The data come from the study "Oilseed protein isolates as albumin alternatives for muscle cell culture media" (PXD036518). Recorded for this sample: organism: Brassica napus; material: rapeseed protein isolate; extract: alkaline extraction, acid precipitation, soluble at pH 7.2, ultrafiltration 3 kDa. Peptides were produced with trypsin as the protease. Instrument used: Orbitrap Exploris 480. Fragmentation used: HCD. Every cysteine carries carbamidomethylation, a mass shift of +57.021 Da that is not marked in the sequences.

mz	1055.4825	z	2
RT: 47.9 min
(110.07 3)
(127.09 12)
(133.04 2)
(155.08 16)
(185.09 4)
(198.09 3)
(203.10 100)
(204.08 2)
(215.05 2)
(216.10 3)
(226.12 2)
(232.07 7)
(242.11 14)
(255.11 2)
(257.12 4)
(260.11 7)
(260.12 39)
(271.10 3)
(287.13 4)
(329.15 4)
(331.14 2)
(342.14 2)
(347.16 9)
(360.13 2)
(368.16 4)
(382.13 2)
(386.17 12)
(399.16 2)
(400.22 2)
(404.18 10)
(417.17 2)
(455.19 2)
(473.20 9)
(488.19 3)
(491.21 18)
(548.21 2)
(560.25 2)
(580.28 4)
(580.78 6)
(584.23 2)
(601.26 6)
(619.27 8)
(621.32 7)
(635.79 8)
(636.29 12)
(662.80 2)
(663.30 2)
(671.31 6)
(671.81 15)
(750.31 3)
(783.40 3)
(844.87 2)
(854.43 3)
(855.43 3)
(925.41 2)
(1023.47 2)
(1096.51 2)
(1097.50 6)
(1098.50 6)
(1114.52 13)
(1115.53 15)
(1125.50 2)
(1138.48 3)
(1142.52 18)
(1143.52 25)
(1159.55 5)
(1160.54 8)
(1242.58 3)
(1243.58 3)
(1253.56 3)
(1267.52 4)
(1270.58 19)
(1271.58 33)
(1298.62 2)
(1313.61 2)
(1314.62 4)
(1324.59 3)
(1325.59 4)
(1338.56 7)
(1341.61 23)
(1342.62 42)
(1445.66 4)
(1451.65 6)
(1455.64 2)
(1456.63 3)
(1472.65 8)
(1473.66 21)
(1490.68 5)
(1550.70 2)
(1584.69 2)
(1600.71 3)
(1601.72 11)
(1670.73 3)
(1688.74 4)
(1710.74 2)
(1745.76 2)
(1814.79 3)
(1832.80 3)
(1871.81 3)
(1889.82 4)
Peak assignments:
  621.32 y5
  1138.48 y9
  1267.52 y10 +E
  1338.56 y11 +A
  1451.65 y12 +L
  1550.70 y13 +V
  1710.74 y14 +C
  287.13 b3 +SAQ
  400.22 b4 +L
  560.25 b5 +C
  133.04 imm. C(cam)
Peptide matches:
* SAQLCVLAEDCNQPDYVK (prob. 90%)
Mods: only the fixed ones | Chemical formula: C88H140N24O32S2 | Error: -0.1 ppm | Matched intensity: 6% | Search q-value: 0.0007 | Precursor neutral mass: 2108.950 Da